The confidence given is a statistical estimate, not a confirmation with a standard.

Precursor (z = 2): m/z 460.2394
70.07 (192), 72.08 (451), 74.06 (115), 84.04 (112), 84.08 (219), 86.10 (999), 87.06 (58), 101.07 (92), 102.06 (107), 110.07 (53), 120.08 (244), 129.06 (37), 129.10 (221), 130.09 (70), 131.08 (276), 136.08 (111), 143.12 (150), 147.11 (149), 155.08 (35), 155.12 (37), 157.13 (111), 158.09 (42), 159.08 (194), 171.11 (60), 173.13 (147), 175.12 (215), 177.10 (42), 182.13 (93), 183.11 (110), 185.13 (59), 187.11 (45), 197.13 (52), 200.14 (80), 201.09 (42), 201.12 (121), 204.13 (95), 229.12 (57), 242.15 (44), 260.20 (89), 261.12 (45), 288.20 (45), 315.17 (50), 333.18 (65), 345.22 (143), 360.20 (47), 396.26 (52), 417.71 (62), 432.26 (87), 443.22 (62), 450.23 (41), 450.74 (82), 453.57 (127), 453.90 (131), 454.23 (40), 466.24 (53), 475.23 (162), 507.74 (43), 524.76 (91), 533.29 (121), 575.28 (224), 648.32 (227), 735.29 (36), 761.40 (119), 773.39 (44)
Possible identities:
1. SAIDSIE(cam)K: 75%
Peak annotations:
86.10	imm L/I
131.08	a2
648.32	y5
129.10	y1-18
84.08	imm K-17
159.08	b2
147.11	y1
533.29	y4
761.40	y6
130.09	y1-17
333.18	y2
315.17	y2-18

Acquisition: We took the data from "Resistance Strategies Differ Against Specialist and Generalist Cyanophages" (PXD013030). Sample conditions: organism: Synechococcus; treatment: cyanophage infection. The digest was prepared with trypsin. Instrument: Q Exactive (fragmentation by HCD).